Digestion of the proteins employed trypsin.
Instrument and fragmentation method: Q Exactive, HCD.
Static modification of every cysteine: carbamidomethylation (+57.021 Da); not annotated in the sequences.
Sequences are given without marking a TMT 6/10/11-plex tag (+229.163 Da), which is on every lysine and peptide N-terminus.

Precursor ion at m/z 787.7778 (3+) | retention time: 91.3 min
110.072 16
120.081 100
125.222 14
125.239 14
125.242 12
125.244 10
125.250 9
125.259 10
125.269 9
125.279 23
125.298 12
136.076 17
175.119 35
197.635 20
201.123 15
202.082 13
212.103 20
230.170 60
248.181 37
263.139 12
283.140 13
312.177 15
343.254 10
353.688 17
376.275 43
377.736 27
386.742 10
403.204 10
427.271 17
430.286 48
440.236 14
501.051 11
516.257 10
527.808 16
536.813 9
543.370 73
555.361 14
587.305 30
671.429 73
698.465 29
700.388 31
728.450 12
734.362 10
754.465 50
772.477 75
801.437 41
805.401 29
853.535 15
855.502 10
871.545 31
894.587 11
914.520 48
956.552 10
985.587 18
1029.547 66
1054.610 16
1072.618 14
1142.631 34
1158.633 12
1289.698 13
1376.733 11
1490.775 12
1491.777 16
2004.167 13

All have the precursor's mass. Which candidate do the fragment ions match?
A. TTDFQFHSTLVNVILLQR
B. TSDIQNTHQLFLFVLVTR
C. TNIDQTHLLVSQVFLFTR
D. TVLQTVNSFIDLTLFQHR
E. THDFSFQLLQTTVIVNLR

D (TVLQTVNSFIDLTLFQHR). b and y ions with a match: 1 for A, 1 for B, 2 for C, 19 for D and 1 for E.

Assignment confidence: 99%
What each peak is:
110.072,imm(H)
120.081,imm(F)
175.119,y1
201.123,TV internal
202.082,NS internal
230.170,cleaved tag
312.177,y2
430.286,b2
440.236,y3
543.370,b3
587.305,y4
671.429,b4
700.388,y5
754.465,b5-H2O
772.477,b5
801.437,y6
853.535,b6-H2O
871.545,b6
914.520,y7
985.587,b7
1029.547,y8
1054.610,b8-H2O
1072.618,b8
1142.631,y9
1289.698,y10
1376.733,y11
1490.775,y12
1491.777,y12 M+1